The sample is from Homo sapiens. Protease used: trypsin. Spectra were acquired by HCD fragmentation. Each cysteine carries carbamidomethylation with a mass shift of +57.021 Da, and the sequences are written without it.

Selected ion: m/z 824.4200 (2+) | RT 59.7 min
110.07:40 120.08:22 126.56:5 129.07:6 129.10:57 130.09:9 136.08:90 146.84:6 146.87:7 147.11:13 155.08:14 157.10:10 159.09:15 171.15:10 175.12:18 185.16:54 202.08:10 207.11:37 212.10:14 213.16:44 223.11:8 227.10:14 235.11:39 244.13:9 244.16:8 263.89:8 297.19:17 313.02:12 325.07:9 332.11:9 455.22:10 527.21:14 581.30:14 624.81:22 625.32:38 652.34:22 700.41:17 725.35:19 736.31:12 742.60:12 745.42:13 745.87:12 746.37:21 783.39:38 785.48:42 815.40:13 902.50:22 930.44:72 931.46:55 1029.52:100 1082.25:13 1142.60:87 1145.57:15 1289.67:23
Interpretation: GVNSFLVFMAYKDR as its M+1 isotope
Chance of being right: 0.90
PTMs: none
Molecular formula: C76H115N19O20S
Monoisotopic mass: 1645.8286 Da
Matched intensity: 60%
Backbone bonds with an ion: 9 of 13
Protein: Dihydropyrimidinase-related protein 4 (DPYSL4, O14531)
Location: 160-173
Residues the ladder does not order: G1-V2, N3-S4, Y11-D13
Annotated peaks: 120.08 [imm F]; 129.10 [a2+]; 136.08 [imm Y]; 157.10 [b2+]; 175.12 [y1+]; 185.16 [int(LV-CO)]; 202.08 [int(NS)]; 207.11 [int(SF-CO)]; 213.16 [int(LV)]; 235.11 [int(SF)]; 244.13 [int(KD)]; 581.30 [y4+]; 652.34 [y5+]; 745.87 [y12++]; 746.37 [y12++ isotope]; 783.39 [y6+]; 815.40 [parent-NH3++]; 930.44 [y7+]; 1029.52 [y8+]; 1142.60 [y9+]; 1289.67 [y10+]